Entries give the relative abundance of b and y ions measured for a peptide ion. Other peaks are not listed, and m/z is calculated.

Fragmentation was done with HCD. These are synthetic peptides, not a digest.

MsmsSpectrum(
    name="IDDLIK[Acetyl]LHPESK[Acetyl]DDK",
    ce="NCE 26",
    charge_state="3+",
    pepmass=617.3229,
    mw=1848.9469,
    ms2=[(147.113, 30, "y1"), (229.118, 210, "b2"), (262.140, 80, "y2"), (344.145, 260, "b3"), (377.167, 10, "y3"), (430.703, 20, "y7²⁺"), (457.229, 80, "b4"), (499.233, 40, "y8²⁺"), (555.775, 50, "y9²⁺"), (634.304, 20, "y5"), (640.828, 390, "y10²⁺"), (697.370, 599, "y11²⁺"), (740.419, 20, "b6"), (753.912, 230, "y12²⁺"), (811.425, 839, "y13²⁺"), (860.400, 270, "y7"), (868.939, 999, "y14²⁺"), (997.458, 110, "y8"), (1110.543, 60, "y9"), (1280.648, 40, "y10")]
)

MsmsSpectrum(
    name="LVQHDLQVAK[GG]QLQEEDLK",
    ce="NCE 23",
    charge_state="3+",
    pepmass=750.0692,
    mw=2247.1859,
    ms2=[(147.113, 320, "y1"), (213.160, 230, "b2"), (260.197, 969, "y2"), (341.218, 230, "b3"), (375.224, 210, "y3"), (417.727, 240, "b7²⁺"), (467.261, 220, "b8²⁺"), (478.277, 90, "b4"), (501.759, 90, "y8²⁺"), (502.780, 170, "b9²⁺"), (504.266, 220, "y4"), (593.304, 180, "b5"), (622.828, 579, "y9²⁺"), (623.849, 699, "b10²⁺"), (633.309, 460, "y5"), (658.346, 669, "y10²⁺"), (687.878, 500, "b11²⁺"), (706.388, 340, "b6"), (707.880, 250, "y11²⁺"), (761.368, 999, "y6"), (771.910, 40, "y12²⁺"), (808.449, 310, "b13²⁺"), (828.452, 130, "y13²⁺"), (834.447, 699, "b7"), (872.971, 180, "b14²⁺"), (874.452, 989, "y7"), (885.965, 180, "y14²⁺"), (933.515, 959, "b8"), (937.492, 130, "b15²⁺"), (954.495, 629, "y15²⁺"), (995.005, 889, "b16²⁺"), (1002.510, 879, "y8"), (1004.552, 899, "b9"), (1018.524, 440, "y16²⁺"), (1051.547, 300, "b17²⁺"), (1068.058, 40, "y17²⁺"), (1244.648, 260, "y9"), (1246.690, 150, "b10"), (1315.685, 200, "y10"), (1414.754, 40, "y11")]
)

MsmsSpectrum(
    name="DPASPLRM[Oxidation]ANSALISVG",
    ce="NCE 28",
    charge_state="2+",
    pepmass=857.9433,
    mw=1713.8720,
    ms2=[(175.108, 90, "y2"), (213.087, 80, "b2"), (262.140, 100, "y3"), (284.124, 140, "b3"), (371.156, 250, "b4"), (375.224, 60, "y4"), (478.237, 30, "b9²⁺"), (535.258, 180, "b10²⁺"), (578.774, 430, "b11²⁺"), (614.293, 999, "b12²⁺"), (670.835, 909, "b13²⁺"), (727.377, 130, "b14²⁺"), (737.394, 30, "b7"), (770.893, 80, "b15²⁺"), (884.429, 20, "b8"), (955.467, 60, "b9"), (1069.510, 70, "b10"), (1156.542, 50, "b11"), (1227.579, 320, "b12"), (1340.663, 310, "b13"), (1344.730, 30, "y13"), (1431.762, 20, "y14"), (1453.747, 100, "b14"), (1540.779, 20, "b15")]
)

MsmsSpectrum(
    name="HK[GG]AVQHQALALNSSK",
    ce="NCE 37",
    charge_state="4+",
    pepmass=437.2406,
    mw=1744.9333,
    ms2=[(147.113, 250, "y1"), (234.145, 350, "y2"), (275.658, 10, "b4²⁺"), (315.167, 60, "b7³⁺"), (321.177, 430, "y3"), (380.204, 170, "b2"), (408.217, 350, "b6²⁺"), (435.220, 599, "y4"), (451.241, 80, "b3"), (472.246, 999, "b7²⁺"), (507.765, 959, "b8²⁺"), (548.304, 250, "y5"), (550.310, 180, "b4"), (564.307, 250, "b9²⁺"), (599.826, 80, "b10²⁺"), (619.341, 230, "y6"), (678.368, 220, "b5"), (803.462, 30, "y8"), (815.427, 200, "b6")]
)

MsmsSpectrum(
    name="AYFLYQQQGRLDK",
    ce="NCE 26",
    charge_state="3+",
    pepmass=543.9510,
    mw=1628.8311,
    ms2=[(147.113, 30, "y1"), (235.108, 260, "b2"), (262.140, 20, "y2"), (382.176, 100, "b3"), (422.735, 20, "y7²⁺"), (486.765, 60, "y8²⁺"), (495.260, 20, "b4"), (568.296, 450, "y9²⁺"), (588.346, 20, "y5"), (624.838, 370, "y10²⁺"), (698.373, 999, "y11²⁺"), (716.405, 20, "y6"), (779.904, 60, "y12²⁺"), (844.464, 30, "y7"), (972.522, 10, "y8"), (1135.585, 10, "y9")]
)

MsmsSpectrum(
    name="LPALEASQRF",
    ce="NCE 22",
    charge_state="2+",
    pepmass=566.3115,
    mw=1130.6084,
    ms2=[(166.086, 20, "y1"), (211.144, 110, "b2"), (282.181, 160, "b3"), (322.187, 20, "y2"), (395.265, 90, "b4"), (450.246, 30, "y3"), (461.243, 30, "y8²⁺"), (483.772, 130, "b9²⁺"), (509.769, 999, "y9²⁺"), (524.308, 100, "b5"), (537.278, 110, "y4"), (595.345, 50, "b6"), (608.315, 200, "y5"), (737.358, 250, "y6"), (850.442, 130, "y7"), (921.479, 210, "y8"), (1018.532, 60, "y9")]
)

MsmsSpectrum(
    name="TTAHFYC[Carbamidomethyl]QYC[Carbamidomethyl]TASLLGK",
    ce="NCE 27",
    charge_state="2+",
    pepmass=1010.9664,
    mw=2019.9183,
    ms2=[(147.113, 60, "y1"), (204.134, 609, "y2"), (317.218, 440, "y3"), (411.199, 490, "b4"), (430.302, 130, "y4"), (517.334, 290, "y5"), (558.267, 619, "b5"), (588.372, 130, "y6"), (689.419, 150, "y7"), (721.330, 340, "b6"), (796.319, 150, "b13²⁺"), (849.450, 160, "y8"), (874.400, 999, "y14²⁺"), (881.361, 180, "b7"), (909.919, 410, "y15²⁺"), (1009.420, 170, "b8"), (1012.513, 230, "y9"), (1172.483, 280, "b9"), (1300.602, 509, "y11"), (1463.666, 819, "y12"), (1610.734, 579, "y13"), (1817.799, 230, "b15"), (1818.830, 150, "y15")]
)

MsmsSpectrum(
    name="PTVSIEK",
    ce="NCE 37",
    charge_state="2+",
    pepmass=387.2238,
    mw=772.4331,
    ms2=[(147.113, 779, "y1"), (199.108, 617, "b2"), (276.155, 999, "y2"), (298.176, 132, "b3"), (385.208, 279, "b4"), (389.239, 353, "y3"), (476.271, 793, "y4"), (575.340, 250, "y5"), (676.388, 323, "y6")]
)

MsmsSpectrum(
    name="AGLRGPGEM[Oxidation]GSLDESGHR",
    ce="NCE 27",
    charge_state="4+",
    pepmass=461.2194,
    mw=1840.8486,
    ms2=[(129.066, 160, "b2"), (156.593, 50, "y2²⁺"), (175.119, 180, "y1"), (185.103, 50, "y3²⁺"), (199.629, 20, "b4²⁺"), (228.619, 300, "y4²⁺"), (242.150, 120, "b3"), (276.666, 70, "b6²⁺"), (293.141, 150, "y5²⁺"), (305.177, 20, "b7²⁺"), (312.178, 120, "y2"), (350.654, 220, "y6²⁺"), (368.829, 160, "y10³⁺"), (369.199, 430, "y3"), (369.698, 290, "b8²⁺"), (398.251, 180, "b4"), (407.196, 290, "y7²⁺"), (443.216, 330, "b9²⁺"), (450.712, 250, "y8²⁺"), (455.272, 190, "b5"), (456.231, 699, "y4"), (463.202, 30, "y13³⁺"), (471.727, 90, "b10²⁺"), (479.223, 999, "y9²⁺"), (482.209, 50, "y14³⁺"), (515.243, 110, "b11²⁺"), (534.243, 160, "y15³⁺"), (552.325, 20, "b6"), (552.741, 430, "y10²⁺"), (571.785, 30, "b12²⁺"), (571.937, 240, "y16³⁺"), (585.274, 649, "y5"), (590.944, 579, "y17³⁺"), (609.347, 340, "b7"), (617.262, 30, "y11²⁺"), (629.298, 150, "b13²⁺"), (645.773, 130, "y12²⁺"), (693.820, 40, "b14²⁺"), (694.299, 20, "y13²⁺"), (700.301, 719, "y6"), (722.810, 20, "y14²⁺"), (738.389, 629, "b8"), (813.385, 240, "y7"), (885.425, 40, "b9"), (900.417, 70, "y8"), (942.446, 10, "b10"), (957.438, 120, "y9"), (1029.478, 30, "b11")]
)